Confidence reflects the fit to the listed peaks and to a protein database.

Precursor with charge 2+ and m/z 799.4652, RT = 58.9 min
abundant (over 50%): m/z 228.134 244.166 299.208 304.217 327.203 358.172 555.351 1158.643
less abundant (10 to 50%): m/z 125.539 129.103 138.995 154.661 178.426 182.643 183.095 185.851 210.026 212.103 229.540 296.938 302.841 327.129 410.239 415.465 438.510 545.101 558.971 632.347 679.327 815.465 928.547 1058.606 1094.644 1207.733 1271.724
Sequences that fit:
1) IGGVITELM[Oxidation]LPTLPK	99%
Modified residues: oxidation on M9; Calculated monoisotopic mass: 1596.9161 Da; Error: -0.1 ppm; Cleavages seen: 7 of 14; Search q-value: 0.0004; Protein match: Putative OxPP cycle protein OpcA (opcA, P73720); Protein positions: 220-234; Protein's organism: Synechocystis sp.; Residues the ladder does not order: I1-G3, T6-E7, M9-L10, P11-L13, P14-K15
Peak identities: 244.166 y2; 555.351 y5; 815.465 y7; 928.547 y8; 1158.643 y10; 1271.724 y11; 228.134 b3; 327.203 b4; 129.103 y1-H2O; 1094.644 y10-CH4SO; 1207.733 y11-CH4SO; 299.208 a4

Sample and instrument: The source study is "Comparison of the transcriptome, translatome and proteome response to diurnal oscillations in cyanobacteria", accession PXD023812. Species sampled: Synechocystis sp. PCC 6803 substr. GT-I. Conditions of this sample: strain: PCC 6803 substrain GT-I; material: cells; medium: BG-11; setting: turbidostat photobioreactor, artificial day-night light regime, 7% CO2. Enzymatic digestion was performed using trypsin. MS instrument: Q Exactive HF | fragmentation: HCD.